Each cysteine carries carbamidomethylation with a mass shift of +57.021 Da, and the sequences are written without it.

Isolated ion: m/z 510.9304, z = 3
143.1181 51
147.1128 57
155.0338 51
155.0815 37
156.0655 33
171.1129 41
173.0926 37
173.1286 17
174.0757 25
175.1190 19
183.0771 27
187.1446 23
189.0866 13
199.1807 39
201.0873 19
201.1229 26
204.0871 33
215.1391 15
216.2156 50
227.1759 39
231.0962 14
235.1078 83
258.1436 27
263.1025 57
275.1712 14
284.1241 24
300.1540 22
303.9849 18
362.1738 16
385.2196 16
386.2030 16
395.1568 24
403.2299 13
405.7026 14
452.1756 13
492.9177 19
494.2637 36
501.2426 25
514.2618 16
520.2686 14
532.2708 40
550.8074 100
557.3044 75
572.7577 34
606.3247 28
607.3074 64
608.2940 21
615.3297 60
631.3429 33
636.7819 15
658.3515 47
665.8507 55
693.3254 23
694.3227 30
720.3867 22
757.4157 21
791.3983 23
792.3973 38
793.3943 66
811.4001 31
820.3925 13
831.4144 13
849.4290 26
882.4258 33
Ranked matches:
1. EATELREAVEQQK (confidence 0.99)
Formula: C63H107N19O25 | Calculated mass: 1529.7686 Da | Precursor error: +0.5 ppm | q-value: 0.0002 | Order not shown by the fragments: E1-A2, E7-A8
Peak assignments:
147.1128 y1
173.0926 a2
183.0771 b2-H2O
201.0873 b2
258.1436 y2-NH3
275.1712 y2
284.1241 b3-H2O
300.1540 EAV internal
385.2196 y3-H2O
386.2030 y3-NH3
403.2299 y3
494.2637 y8^2
514.2618 y4-H2O
532.2708 y4
550.8074 y9^2
606.3247 y10-H2O^2
615.3297 y10^2
631.3429 y5
665.8507 y11^2
811.4001 b7-H2O
831.4144 y7
882.4258 b8-H2O
Further peaks fit a co-eluting peptide: DFVTPGQQK (2+, m/z 510.26): b2 263.1025, b3 362.1738, y5 557.3044, y6 658.3515, y7 757.4157

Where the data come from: The sample was prepared from Bos taurus. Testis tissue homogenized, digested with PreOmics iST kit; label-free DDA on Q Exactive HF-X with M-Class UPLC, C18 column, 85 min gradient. Recorded for this sample: material: testes parenchyma. Protease: trypsin. Spectra were acquired by HCD fragmentation.